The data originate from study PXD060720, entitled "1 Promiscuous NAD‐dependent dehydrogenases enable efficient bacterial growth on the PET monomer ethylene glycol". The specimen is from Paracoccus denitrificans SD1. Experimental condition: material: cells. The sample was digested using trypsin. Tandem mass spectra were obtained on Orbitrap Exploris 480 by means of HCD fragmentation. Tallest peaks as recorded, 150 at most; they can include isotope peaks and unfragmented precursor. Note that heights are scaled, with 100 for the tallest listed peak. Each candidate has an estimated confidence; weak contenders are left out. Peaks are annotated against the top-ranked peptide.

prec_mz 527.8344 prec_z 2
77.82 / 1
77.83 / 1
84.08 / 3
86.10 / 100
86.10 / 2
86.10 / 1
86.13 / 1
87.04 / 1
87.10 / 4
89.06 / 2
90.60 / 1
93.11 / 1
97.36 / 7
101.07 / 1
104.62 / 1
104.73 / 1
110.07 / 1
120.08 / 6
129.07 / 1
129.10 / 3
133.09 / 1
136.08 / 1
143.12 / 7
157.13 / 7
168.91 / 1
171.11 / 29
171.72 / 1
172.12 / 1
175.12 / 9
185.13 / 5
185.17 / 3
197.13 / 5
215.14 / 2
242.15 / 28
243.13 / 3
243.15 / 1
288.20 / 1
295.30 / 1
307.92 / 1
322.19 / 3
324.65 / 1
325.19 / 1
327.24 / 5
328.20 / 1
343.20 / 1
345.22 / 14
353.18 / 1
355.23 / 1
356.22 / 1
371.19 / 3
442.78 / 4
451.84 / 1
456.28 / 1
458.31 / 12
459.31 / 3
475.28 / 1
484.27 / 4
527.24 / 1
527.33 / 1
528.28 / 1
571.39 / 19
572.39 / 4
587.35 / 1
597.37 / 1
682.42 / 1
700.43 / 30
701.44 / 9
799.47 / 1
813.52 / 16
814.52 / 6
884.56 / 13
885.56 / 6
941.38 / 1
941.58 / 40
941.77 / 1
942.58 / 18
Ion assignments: y1 175.12, y2 288.20, y3 345.22, y4 458.31, y5 571.39, y6 700.43, y7 813.52, y8 884.56, y9 941.58, b2 171.11, b3 242.15, b4 355.23, b5 484.27, b6 597.37, y3-NH3 328.20, y6-H2O 682.42, a2 143.12, a4 327.24, a5 456.28, int. GA-CO 101.07, int. GA 129.07, int. AL-CO 157.13, int. AL 185.13, int. LE-CO 215.14, int. LE 243.13, int. GALE 371.19, immonium L/I 86.10, b2 13C 172.12, b3 13C 243.15, y4 13C 459.31, y5 13C 572.39, y6 13C 701.44, y7 13C 814.52, y8 13C 885.56, y9 13C 942.58
Best candidate: IGALELLGLR
Match confidence: 99%
Formula: C48H87N13O13; Intensity explained: 85%; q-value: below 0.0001; Taxon: Paracoccus denitrificans